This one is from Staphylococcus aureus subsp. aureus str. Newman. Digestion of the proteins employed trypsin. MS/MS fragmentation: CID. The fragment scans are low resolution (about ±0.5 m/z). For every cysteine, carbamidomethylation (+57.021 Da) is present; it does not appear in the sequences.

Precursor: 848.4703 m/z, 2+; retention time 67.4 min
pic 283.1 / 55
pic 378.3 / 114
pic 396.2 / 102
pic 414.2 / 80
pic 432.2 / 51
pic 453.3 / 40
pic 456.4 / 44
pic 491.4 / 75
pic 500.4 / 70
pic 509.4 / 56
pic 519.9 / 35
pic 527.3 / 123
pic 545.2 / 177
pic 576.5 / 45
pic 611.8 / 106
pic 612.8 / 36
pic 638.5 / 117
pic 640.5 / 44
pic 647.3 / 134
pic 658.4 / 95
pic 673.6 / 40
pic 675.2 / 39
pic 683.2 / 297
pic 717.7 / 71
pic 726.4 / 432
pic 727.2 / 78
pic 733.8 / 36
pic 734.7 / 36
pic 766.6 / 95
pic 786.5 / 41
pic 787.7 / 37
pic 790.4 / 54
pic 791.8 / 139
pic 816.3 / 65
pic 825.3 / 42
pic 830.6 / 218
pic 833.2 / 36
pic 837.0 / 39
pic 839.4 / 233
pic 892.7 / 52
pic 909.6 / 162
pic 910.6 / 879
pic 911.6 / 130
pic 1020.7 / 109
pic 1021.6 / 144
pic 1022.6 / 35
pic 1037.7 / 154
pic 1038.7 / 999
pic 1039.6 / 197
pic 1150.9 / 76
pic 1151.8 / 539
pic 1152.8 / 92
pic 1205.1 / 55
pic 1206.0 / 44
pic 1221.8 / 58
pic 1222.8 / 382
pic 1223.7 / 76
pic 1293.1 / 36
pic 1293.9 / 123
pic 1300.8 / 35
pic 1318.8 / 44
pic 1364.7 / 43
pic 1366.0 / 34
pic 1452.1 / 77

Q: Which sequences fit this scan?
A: IMSAAAIQGSQFIGK(+8.01)R(+10.01)
Posterior probability: 99%

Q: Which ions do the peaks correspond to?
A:
y(3): 378.3
y(4): 491.4
y(5): 638.5
y(6): 766.6
y(8): 910.6
y(9): 1038.7
y(9)^2+: 519.9
y(10): 1151.8
y(10)^2+: 576.5
y(11): 1222.8
y(11)^2+: 611.8
y(12): 1293.9
y(13): 1364.7
y(13)^2+: 683.2
y(14)^2+: 726.4
b(6): 545.2
b(7): 658.4
b(8): 786.5
b(13): 1318.8
y(8)-H2O: 892.7
y(9)-H2O: 1020.7
y(9)-NH3: 1021.6
b(5)-H2O: 456.4
b(6)-H2O: 527.3
b(7)-H2O: 640.5
b(13)-H2O: 1300.8
precursor-H2O^2+: 839.4
y(8) isotope: 911.6
y(9)-NH3 isotope: 1022.6
y(9) isotope: 1039.6
y(10) isotope: 1152.8
y(11) isotope: 1223.7

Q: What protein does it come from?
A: Uncharacterized protein (NWMN_0948, A0A0H3KFN5), residues 105 to 120.

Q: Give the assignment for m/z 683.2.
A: Ion: y(13)^2+. m/z: 683.2. Corresponds to the last 13 residues (AAAIQGSQFIGKR), charge 2+.

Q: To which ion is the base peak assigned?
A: For m/z 1038.7, the assignment is y(9): the last 9 residues (QGSQFIGKR), charge 1+.

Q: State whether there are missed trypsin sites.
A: No missed cleavages.